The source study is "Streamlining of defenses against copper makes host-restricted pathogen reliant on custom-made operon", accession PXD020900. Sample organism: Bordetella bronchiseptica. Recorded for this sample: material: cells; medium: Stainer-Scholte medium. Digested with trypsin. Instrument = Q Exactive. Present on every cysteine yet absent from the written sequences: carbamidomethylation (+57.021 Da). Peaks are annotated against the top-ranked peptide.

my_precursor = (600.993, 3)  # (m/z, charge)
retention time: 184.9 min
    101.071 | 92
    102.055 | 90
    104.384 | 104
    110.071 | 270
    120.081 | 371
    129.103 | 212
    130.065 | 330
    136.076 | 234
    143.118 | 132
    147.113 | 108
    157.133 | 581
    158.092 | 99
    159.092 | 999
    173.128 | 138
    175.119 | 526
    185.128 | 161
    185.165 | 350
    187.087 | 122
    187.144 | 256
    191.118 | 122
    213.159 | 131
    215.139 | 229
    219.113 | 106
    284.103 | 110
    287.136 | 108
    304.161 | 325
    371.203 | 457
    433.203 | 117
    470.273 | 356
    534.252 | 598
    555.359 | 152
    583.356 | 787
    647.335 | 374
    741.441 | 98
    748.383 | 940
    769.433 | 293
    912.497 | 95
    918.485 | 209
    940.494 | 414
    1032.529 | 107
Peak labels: 175.119 y1, 304.161 y2, 433.203 y3, 534.252 y4, 647.335 y5, 748.383 y6, 918.485 y8, 1032.529 y9, 371.203 b3, 470.273 b4, 583.356 b5, 769.433 b6, 940.494 b8, 158.092 y1-NH3, 287.136 y2-NH3, 120.081 b2-NH3^2, 555.359 a5, 741.441 a6, 185.165 VL-CO internal, 187.144 LT-CO internal, 213.159 VL internal, 215.139 LT internal, 102.055 imm(E), 159.092 imm(W)
Call: RVDVLWNGLTITEER
Confidence: 0.99
Modified residues: none | Formula: C79H129N23O25 | Bond coverage: 12 of 14 | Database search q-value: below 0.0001 | Stretches of unproven order: R1-D3